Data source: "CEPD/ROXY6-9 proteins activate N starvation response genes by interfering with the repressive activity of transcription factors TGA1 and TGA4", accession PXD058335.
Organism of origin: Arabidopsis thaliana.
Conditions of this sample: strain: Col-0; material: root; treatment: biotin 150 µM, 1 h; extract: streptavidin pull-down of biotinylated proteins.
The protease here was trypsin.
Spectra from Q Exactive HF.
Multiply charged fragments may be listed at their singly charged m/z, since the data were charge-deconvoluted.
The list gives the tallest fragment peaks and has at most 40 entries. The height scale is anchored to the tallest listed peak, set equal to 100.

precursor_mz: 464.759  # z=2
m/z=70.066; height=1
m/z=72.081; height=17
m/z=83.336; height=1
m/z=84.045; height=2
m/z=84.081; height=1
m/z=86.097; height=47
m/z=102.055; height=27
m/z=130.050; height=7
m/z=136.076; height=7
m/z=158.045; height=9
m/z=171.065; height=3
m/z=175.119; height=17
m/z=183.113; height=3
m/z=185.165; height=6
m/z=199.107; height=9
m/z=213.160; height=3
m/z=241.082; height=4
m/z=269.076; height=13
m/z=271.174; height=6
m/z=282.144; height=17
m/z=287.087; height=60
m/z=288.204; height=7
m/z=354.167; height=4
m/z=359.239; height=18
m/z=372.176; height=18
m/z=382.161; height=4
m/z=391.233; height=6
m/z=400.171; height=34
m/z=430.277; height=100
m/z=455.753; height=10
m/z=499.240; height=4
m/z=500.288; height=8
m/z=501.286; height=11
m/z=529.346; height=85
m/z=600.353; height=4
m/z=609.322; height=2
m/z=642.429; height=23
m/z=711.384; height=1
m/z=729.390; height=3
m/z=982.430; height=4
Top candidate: [Formyl]-EELVAAIR
Conf.: fairly high
PTMs: formylation on the N-terminus | Elemental formula: C40H69N11O14 | Monoisotopic mass: 927.5025 Da | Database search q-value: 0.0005
Matched peaks:
  430.28 y4+
  529.35 y5+
  287.09 b2+
  86.10 Imm-L/I
  400.17 b3+
  102.06 Imm-E
  642.43 y6+
  372.18 a3+
  359.24 y3+
  72.08 Imm-V
  175.12 y1+
  269.08 b2-H2O+
  455.75 prec-H2O++
  158.05 b1+
  130.05 a1+
  288.20 y2+
  271.17 y2-NH3+
  185.17 int LV-CO
  382.16 b3-H2O+
  499.24 b4+
  213.16 int LV
  84.05 Imm-E-H2O